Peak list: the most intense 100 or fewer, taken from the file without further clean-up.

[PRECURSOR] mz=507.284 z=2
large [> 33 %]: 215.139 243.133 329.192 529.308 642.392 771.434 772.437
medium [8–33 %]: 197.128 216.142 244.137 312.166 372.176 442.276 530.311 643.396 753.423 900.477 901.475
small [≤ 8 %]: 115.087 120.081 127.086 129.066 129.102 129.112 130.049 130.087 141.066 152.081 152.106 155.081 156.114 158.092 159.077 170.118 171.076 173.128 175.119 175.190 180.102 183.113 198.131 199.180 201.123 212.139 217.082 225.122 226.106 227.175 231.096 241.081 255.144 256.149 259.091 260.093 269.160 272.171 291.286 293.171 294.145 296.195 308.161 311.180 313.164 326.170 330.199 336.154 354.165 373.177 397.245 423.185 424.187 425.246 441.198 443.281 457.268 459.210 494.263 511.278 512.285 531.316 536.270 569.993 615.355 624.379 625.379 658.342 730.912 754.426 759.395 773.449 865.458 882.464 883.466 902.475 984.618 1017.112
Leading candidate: LEELSLGPR (prob. 99%)
Explained intensity: 89%
Cleavages seen: 8 of 8
Protein: Arfaptin-2 (ARFIP2, P53365)
Residues: 242-250
Taxon: Homo sapiens
Measured neutral mass: 1012.553 Da
Order not shown by the fragments: none
Marked peaks: 175.119 = y1+, 272.171 = y2+, 329.192 = y3+, 442.276 = y4+, 529.308 = y5+, 642.392 = y6+, 771.434 = y7+, 900.477 = y8+, 243.133 = b2+, 372.176 = b3+, 158.092 = y1-NH3+, 255.144 = y2-NH3+, 311.180 = y3-H2O+, 312.166 = y3-NH3+, 425.246 = y4-NH3+, 624.379 = y6-H2O+, 753.423 = y7-H2O+, 882.464 = y8-H2O+, 225.122 = b2-H2O+, 354.165 = b3-H2O+, 215.139 = a2+, 127.086 = internal-GP-CO, 155.081 = internal-GP, 173.128 = internal-LS-CO, 183.113 = internal-LS-H2O, 201.123 = internal-LS, 231.096 = internal-EE-CO, 241.081 = internal-EE-H2O, 259.091 = internal-EE, 459.210 = internal-EELS, 129.112 = immonium R, 216.142 = a2+ 13C, 244.137 = b2+ 13C, 256.149 = y2-NH3+ 13C, 260.093 = internal-EE 13C, 330.199 = y3+ 13C, 373.177 = b3+ 13C, 443.281 = y4+ 13C, 530.311 = y5+ 13C, 531.316 = y5+ 13C2, 643.396 = y6+ 13C, 754.426 = y7-H2O+ 13C, 772.437 = y7+ 13C, 883.466 = y8-H2O+ 13C, 901.475 = y8+ 13C, 902.475 = y8+ 13C2

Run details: Material from Homo sapiens was analysed. Fragment ions were generated by HCD.